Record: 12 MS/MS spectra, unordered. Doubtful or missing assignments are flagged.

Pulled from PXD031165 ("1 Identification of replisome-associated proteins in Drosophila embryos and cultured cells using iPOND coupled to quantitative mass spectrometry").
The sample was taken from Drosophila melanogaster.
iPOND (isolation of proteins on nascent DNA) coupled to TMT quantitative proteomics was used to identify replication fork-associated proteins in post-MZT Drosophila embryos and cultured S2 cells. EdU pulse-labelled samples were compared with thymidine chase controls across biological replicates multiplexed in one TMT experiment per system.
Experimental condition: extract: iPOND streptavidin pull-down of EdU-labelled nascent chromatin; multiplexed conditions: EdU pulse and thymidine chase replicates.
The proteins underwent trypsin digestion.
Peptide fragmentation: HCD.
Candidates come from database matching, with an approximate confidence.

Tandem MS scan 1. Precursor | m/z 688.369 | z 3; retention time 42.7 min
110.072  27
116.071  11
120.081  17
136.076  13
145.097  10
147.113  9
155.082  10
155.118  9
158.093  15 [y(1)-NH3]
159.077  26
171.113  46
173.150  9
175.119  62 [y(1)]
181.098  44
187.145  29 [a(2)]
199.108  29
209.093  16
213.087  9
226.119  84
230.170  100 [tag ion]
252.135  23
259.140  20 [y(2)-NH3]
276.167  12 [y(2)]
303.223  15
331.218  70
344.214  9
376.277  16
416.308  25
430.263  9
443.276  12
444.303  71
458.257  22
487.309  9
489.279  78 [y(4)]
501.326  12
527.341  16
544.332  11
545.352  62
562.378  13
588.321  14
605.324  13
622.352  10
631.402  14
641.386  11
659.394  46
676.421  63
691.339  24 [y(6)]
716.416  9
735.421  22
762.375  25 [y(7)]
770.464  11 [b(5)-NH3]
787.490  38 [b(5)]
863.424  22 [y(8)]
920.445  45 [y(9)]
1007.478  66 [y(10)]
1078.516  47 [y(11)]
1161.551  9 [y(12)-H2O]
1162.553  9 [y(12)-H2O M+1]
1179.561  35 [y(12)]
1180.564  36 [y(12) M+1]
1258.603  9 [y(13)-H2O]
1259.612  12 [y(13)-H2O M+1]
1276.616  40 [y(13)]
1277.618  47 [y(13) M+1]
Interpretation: TITNK(tmt)PTASGTASDNVTR, very strong, 99%
Explained intensity: 45% | Bonds covered: 11 of 17 | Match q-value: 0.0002 | Protein match: 205 kDa microtubule-associated protein (Map205, P23226)

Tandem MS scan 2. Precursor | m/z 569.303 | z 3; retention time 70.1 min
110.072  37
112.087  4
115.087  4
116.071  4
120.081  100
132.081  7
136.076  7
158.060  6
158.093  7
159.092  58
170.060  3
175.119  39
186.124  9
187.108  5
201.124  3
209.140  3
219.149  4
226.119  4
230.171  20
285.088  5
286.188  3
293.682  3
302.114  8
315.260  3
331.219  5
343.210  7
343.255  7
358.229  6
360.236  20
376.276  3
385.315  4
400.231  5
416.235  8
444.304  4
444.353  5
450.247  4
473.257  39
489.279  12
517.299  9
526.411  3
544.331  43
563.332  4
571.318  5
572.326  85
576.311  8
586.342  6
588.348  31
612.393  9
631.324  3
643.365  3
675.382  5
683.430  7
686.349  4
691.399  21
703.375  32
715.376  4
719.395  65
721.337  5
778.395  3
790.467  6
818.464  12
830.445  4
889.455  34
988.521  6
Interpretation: unidentified

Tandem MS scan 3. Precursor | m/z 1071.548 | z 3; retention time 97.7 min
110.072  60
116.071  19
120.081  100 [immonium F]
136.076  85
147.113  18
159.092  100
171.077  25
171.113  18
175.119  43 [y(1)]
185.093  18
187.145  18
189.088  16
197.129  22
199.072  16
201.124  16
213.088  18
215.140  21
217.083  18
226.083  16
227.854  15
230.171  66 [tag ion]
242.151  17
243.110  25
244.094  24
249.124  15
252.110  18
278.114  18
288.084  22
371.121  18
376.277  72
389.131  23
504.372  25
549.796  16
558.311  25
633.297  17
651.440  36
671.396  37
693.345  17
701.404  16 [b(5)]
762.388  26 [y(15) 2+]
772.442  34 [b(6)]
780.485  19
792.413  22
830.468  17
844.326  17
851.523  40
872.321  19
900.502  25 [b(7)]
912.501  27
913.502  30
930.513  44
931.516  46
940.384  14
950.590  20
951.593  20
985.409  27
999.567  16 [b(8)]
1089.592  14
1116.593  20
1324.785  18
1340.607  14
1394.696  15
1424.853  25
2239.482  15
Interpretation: (tmt)-AVATEAQVPFLSMNGSEFIEM(ox)IGGLGAAR with an M+1 precursor, very weak, 35%; else (tmt)-AVATEAQVPFLSM(ox)NGSEFIEMIGGLGAAR with an M+1 precursor, very weak, 10%; else (tmt)-AVATEAQVPFLSMN(deam)GSEFIEM(ox)IGGLGAAR, very weak, 10%; else something unlisted, weak, 45%

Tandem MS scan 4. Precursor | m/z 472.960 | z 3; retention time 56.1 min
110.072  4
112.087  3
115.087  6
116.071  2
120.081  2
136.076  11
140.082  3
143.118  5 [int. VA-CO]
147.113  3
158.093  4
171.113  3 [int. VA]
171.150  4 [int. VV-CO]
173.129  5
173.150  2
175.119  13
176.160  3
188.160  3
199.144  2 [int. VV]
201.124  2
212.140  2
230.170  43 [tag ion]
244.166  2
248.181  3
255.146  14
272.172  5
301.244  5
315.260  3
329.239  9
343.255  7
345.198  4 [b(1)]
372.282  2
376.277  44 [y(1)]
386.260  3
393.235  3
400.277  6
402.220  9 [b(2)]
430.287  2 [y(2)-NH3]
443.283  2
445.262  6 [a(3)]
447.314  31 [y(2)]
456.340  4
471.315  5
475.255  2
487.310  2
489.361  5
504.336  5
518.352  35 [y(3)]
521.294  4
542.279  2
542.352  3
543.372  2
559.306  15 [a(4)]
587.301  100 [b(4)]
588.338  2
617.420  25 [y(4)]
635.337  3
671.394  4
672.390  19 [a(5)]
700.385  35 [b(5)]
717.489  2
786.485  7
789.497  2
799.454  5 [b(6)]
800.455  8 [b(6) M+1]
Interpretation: (tmt)-DGANIVVAAK(tmt) with an M+1 precursor, very strong, 99%
Explained intensity: 68% | Bonds covered: 8 of 9 | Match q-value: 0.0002 | Protein match: Hydroxysteroid dehydrogenase-like protein 2 (Hsdl2, Q9VB10)

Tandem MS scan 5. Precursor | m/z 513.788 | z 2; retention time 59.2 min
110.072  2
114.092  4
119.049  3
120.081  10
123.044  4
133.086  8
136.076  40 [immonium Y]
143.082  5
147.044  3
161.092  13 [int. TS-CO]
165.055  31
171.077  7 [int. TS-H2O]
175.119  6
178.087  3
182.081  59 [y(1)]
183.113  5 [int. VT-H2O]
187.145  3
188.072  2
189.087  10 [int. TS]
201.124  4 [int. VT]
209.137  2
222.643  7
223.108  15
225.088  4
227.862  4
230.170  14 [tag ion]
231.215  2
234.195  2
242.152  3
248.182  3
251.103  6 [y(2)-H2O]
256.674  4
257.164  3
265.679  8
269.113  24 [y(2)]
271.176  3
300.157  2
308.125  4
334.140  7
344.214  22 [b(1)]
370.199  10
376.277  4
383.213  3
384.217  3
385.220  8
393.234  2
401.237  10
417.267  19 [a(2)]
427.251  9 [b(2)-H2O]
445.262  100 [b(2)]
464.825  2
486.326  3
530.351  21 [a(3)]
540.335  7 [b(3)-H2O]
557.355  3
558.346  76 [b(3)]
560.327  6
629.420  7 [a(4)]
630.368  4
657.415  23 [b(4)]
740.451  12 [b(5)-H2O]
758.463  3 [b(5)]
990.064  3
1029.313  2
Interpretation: (tmt)-NTIVTSY, very strong, 99%
Explained intensity: 69% | Bonds covered: 6 of 6 | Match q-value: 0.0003

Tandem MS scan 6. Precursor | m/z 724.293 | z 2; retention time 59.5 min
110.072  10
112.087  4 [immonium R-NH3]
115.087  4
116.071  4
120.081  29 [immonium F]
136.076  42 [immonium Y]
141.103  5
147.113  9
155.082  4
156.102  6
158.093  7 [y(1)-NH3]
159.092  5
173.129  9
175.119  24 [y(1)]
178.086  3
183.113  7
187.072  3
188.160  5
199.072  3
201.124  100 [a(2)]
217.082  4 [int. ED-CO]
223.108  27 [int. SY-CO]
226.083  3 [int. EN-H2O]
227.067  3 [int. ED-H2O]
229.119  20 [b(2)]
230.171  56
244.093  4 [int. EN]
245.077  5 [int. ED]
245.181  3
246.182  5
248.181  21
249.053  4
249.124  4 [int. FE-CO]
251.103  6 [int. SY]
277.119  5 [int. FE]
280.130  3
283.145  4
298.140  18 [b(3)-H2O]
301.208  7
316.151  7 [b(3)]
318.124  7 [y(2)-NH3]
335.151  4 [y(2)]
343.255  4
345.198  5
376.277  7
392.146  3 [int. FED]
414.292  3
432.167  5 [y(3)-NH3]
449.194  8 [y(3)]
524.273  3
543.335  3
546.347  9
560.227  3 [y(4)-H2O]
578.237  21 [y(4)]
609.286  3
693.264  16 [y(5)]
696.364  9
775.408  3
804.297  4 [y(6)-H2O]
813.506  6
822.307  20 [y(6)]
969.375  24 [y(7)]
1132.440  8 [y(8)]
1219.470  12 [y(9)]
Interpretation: DISYFEDENC(cam)R, very strong, 99%
Explained intensity: 66% | Bonds covered: 9 of 10 | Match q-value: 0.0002 | Protein match: Small ribosomal subunit protein uS9m (mRpS9, Q8SXF0)

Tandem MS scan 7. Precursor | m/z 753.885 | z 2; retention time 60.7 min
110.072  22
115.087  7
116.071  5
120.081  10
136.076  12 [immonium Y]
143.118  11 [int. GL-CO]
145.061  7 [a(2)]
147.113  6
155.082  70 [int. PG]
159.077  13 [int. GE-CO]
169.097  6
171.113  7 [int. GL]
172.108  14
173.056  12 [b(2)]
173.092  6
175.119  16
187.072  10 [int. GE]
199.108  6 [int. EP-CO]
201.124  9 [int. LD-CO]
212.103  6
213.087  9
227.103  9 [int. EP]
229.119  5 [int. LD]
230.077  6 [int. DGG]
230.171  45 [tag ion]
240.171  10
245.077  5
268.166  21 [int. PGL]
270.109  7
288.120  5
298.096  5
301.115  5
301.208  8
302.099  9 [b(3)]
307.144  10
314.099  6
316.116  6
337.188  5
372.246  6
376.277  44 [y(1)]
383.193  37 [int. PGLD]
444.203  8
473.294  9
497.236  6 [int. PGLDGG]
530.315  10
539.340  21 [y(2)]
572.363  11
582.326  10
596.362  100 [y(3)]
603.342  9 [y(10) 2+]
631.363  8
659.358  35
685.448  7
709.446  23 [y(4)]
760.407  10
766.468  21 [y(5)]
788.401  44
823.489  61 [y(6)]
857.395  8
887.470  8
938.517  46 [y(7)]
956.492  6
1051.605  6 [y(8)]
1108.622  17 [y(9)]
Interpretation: DGEPGLDGGIGYK(tmt), very strong, 99%
Explained intensity: 64% | Bonds covered: 11 of 12 | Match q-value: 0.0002 | Protein match: Viking, isoform A (vkg, Q9VMV5)

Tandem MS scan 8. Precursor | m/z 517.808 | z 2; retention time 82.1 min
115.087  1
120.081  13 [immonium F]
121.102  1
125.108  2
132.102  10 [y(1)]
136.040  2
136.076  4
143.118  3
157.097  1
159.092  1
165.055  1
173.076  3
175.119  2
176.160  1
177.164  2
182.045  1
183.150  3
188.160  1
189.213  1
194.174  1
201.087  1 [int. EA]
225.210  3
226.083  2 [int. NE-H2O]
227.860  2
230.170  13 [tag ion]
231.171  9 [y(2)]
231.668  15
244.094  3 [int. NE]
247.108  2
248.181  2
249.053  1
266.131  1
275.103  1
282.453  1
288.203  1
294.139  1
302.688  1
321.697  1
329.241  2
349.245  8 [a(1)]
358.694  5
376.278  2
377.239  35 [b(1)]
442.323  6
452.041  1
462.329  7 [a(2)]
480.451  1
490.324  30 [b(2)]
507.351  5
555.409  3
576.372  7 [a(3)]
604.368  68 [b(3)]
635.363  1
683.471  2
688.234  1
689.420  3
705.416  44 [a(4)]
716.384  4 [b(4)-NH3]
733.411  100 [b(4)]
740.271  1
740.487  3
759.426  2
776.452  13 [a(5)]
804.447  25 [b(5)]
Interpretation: (tmt)-FINEAVL, very strong, 98%
Explained intensity: 79% | Bonds covered: 6 of 6 | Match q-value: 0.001 | Protein match: Trifunctional enzyme subunit alpha, mitochondrial (Mtpalpha, Q9V397)

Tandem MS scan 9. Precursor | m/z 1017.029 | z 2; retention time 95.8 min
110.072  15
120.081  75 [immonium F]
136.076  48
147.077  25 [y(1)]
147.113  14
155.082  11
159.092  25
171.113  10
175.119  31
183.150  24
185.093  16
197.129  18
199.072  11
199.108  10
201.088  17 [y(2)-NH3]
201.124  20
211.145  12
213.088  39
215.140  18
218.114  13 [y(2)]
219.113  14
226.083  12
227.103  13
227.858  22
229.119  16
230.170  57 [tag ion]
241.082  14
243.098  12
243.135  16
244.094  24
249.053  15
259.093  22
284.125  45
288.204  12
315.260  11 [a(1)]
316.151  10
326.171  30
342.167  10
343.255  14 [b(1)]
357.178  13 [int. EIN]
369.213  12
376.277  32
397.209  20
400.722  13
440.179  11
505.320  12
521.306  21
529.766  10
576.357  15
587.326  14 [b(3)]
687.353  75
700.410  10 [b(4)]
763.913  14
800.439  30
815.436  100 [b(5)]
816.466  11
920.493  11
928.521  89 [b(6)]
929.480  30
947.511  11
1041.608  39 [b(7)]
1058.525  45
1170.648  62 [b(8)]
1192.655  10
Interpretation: (tmt)-LEDIDLIEINEAFAAQ, strong, 90%
Explained intensity: 35% | Bonds covered: 9 of 15 | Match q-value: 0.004 | Protein match: HL08109p (Acaa, Q9VL70)

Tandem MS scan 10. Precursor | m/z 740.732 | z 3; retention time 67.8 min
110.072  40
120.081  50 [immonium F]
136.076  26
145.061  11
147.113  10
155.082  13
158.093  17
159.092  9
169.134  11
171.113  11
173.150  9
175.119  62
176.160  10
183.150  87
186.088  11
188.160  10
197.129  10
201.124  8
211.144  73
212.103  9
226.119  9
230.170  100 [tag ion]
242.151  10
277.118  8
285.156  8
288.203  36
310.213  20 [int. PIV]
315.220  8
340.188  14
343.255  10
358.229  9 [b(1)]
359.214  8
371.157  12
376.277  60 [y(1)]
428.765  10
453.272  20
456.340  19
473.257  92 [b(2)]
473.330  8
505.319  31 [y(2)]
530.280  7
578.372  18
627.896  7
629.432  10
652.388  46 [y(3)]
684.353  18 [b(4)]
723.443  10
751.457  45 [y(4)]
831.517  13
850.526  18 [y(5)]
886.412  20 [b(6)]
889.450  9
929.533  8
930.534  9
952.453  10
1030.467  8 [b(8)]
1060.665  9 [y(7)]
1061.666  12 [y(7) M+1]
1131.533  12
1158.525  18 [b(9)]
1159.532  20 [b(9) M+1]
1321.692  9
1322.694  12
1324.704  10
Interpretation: (tmt)-QDPNSDSGQPIVVFEK(tmt) with an M+2 precursor, very strong, 99%
Explained intensity: 43% | Bonds covered: 11 of 15 | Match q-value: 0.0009 | Protein match: LD31822p (Nepl3, Q9VMU6)

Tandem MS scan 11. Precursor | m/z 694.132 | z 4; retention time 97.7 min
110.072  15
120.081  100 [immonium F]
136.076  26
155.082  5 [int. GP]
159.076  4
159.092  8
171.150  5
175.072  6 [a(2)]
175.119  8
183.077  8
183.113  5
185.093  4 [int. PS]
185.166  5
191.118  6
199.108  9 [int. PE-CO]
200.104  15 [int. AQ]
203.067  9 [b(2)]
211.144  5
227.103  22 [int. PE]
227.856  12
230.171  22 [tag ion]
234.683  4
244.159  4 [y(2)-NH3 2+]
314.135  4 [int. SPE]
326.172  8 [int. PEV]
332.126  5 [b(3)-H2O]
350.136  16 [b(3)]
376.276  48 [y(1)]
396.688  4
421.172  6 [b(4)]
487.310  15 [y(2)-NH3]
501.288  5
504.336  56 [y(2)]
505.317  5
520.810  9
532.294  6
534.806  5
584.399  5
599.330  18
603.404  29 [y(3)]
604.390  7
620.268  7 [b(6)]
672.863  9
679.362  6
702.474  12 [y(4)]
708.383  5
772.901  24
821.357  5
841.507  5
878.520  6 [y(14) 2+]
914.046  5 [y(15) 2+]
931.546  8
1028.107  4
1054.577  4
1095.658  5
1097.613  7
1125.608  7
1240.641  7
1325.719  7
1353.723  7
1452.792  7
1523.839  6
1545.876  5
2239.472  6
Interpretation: SDFAQAVIDAGLRFIGPSPEVVQK(tmt), strong, 90%
Explained intensity: 57% | Bonds covered: 10 of 23 | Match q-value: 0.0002 | Protein match: Pyruvate carboxylase (Pcb, Q0E9E2)

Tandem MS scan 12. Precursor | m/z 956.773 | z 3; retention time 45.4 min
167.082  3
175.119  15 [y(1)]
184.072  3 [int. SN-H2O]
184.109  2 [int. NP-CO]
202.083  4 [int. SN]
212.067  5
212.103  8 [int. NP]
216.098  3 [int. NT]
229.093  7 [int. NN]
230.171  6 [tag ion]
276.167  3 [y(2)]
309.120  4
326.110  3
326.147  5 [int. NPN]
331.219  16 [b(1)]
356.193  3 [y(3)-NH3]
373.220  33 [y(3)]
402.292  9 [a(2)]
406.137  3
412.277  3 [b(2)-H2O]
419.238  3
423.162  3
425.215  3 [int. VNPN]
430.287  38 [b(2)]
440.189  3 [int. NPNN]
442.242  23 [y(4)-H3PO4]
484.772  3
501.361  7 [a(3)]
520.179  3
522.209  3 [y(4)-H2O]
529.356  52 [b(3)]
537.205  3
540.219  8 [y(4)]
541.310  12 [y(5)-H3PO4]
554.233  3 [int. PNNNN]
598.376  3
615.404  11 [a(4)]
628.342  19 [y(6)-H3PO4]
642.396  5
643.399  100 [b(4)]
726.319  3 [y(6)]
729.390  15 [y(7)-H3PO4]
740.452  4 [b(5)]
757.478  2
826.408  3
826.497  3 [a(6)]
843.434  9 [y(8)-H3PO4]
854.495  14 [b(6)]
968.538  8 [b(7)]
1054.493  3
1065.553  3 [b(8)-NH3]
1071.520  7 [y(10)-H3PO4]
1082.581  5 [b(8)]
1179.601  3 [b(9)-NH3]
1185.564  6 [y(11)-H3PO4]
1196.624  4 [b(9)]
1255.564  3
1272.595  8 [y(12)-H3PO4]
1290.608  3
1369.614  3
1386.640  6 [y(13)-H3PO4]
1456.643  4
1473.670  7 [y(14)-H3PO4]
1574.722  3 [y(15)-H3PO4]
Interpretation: (tmt)-TVVNPNNNNTSNSNNNNTSVS(ph)PTR, very strong, 99%
Explained intensity: 89% | Bonds covered: 14 of 23 | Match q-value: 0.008 | Protein match: SD06626p (Chro, Q8T9D1)